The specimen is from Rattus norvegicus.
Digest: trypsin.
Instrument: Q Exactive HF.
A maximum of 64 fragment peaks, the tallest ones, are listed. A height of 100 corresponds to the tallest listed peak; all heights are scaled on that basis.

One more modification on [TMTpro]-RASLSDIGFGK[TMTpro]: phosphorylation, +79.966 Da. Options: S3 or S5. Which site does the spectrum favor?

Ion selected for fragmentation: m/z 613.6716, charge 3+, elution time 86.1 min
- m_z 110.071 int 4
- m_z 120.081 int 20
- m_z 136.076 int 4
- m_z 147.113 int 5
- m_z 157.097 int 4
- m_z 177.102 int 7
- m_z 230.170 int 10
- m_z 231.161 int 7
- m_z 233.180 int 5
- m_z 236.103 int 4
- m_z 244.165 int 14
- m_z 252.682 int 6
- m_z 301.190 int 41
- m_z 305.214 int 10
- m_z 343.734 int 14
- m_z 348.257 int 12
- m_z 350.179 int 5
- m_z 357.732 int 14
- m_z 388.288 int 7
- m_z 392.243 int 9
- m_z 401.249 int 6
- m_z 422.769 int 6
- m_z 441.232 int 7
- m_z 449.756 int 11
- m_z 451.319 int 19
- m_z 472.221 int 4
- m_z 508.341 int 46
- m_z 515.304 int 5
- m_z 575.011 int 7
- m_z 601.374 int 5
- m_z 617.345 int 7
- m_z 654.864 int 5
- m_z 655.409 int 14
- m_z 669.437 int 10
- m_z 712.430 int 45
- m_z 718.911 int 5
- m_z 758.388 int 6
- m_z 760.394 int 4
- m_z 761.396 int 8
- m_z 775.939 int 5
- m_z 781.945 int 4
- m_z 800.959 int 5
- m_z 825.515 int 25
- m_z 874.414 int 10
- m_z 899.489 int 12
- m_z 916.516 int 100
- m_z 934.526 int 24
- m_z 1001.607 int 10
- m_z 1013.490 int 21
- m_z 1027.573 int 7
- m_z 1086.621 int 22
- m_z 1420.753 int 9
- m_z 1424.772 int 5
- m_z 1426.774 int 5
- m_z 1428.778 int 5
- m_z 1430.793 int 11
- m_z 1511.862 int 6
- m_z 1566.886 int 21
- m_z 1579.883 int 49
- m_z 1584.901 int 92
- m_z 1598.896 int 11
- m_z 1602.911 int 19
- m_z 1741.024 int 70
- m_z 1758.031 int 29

There is a fit between b3++ at 350.179 and y7 at 1027.573 and S3, and none between b3++ at 350.179 and y7 at 1027.573 and S5. Localized to S3: [TMTpro]-RAS[Phospho]LSDIGFGK[TMTpro].

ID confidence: confident, 99%
Fragment matches:
  120.081 immonium F
  231.161 b1++
  301.190 b3-H3PO4++
  305.214 whole tag
  350.179 b3++
  357.732 b4-H3PO4++
  401.249 b5-H3PO4++
  441.232 b5-H2O++
  451.319 y1
  508.341 y2
  515.304 b7-H3PO4++
  601.374 b3-H3PO4
  617.345 b9-H3PO4++
  655.409 y3
  712.430 y4
  825.515 y5
  916.516 b6-H3PO4
  1027.573 y7
  1086.621 b8-H3PO4